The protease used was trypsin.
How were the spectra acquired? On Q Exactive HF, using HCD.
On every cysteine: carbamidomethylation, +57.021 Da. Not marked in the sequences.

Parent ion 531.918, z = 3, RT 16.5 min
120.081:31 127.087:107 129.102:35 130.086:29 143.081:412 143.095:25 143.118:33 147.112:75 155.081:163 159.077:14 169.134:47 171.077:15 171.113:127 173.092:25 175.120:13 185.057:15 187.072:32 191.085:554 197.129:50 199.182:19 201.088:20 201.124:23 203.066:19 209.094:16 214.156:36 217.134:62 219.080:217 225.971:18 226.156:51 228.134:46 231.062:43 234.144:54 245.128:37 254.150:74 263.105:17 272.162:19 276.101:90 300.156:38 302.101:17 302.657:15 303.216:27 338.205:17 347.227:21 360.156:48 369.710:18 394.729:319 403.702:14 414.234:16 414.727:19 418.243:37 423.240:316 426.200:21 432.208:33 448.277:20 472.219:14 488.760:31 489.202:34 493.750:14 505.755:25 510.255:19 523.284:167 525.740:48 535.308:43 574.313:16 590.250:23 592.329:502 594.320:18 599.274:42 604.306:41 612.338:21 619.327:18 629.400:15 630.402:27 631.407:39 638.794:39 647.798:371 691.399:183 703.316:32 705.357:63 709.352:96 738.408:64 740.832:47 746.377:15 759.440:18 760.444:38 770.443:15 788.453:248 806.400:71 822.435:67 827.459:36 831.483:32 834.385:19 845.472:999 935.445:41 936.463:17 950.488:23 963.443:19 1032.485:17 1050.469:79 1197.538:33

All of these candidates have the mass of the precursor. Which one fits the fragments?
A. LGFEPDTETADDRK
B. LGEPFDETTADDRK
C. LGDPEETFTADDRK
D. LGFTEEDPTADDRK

B, namely LGEPFDETTADDRK. Per candidate, the matched b and y ions number 13 for A, 17 for B, 8 for C and 9 for D.

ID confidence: very strong
Fragment matches:
147.112: y1+
303.216: y2+
418.243: y3+
604.306: y5+
302.657: y5++
705.357: y6+
806.400: y7+
403.702: y7++
935.445: y8+
1050.469: y9+
525.740: y9++
1197.538: y10+
599.274: y10++
647.798: y11++
740.832: y13++
171.113: b2+
300.156: b3+
129.102: y1-H2O+
130.086: y1-NH3+
638.794: y11-H2O++
703.316: y12-H2O++
143.118: a2+
272.162: a3+
120.081: imm(F)